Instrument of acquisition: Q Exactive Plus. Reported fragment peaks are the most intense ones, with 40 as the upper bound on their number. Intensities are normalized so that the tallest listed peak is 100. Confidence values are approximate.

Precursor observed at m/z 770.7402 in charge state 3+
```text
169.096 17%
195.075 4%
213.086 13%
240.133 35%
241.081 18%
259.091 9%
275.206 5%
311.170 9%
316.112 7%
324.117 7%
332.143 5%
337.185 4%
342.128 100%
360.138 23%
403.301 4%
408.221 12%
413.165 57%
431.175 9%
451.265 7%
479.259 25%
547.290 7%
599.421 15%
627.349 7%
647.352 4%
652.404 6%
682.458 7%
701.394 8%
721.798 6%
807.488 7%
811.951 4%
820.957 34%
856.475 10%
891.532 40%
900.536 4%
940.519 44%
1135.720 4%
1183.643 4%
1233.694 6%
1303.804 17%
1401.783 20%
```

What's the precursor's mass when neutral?
From (m/z − 1.00728) × 3 we get 2309.199 Da.

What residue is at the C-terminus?
Lysine (K)

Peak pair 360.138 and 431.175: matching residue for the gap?
The interval measures 71.037 and matches alanine (A), residue mass 71.037.

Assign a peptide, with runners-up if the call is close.
(ac)-SETAPAAPAAPAPVEKT(ph)PVKKK
Match confidence: confident, 99%

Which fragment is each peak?
m/z 342.128: b3-H2O+
m/z 413.165: b4-H2O+
m/z 940.519: y18++
m/z 240.133: int APA
m/z 820.957: y15++
m/z 479.259: int PAAPAA
m/z 360.138: b3+
m/z 1401.783: y12+
m/z 241.081: b2-H2O+
m/z 169.096: int AP
m/z 1303.804: y12-H3PO4+
m/z 599.421: y5+
m/z 408.221: int PAAPA
m/z 856.475: y16++
m/z 431.175: b4+
m/z 311.170: int APAA
m/z 259.091: b2+
m/z 701.394: y12++
m/z 807.488: y16-H3PO4++
m/z 682.458: y6-H3PO4+
m/z 1233.694: y10+
m/z 652.404: y12-H3PO4++
m/z 275.206: y2+
m/z 332.143: a3+
m/z 337.185: int PAAP
m/z 1135.720: y10-H3PO4+
m/z 403.301: y3+
m/z 811.951: y15-H2O++

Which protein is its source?
Histone H1.3 (H1-3, P43277), residues 2 to 23.